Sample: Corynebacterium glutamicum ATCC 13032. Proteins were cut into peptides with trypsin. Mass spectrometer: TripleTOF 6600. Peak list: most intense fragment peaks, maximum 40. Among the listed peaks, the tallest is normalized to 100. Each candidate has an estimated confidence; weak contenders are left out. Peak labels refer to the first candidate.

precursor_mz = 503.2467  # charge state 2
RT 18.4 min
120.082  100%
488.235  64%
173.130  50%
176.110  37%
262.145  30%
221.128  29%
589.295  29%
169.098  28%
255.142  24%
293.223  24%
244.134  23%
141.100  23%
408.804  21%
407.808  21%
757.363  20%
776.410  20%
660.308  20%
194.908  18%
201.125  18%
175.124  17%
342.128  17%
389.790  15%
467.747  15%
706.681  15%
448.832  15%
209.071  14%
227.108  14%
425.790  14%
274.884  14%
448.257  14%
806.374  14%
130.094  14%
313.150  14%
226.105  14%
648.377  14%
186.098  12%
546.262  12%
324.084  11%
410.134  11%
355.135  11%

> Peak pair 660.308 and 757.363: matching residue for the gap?
Measured gap 97.055 versus residue mass 97.053: a match to proline (P).

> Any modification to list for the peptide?
No reportable modification.

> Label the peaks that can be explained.
y2 +DK (262.145), y4 +PE (488.235), y6 +AT (660.308), y7 +P (757.363), a2 (221.128), int(PED) (342.128), immonium F (120.082)

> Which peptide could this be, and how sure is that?
FTPATPEDK
Posterior probability: 0.98

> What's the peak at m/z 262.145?
m/z 262.145 is labelled y2, which refers to the last 2 residues (DK), charge 1+.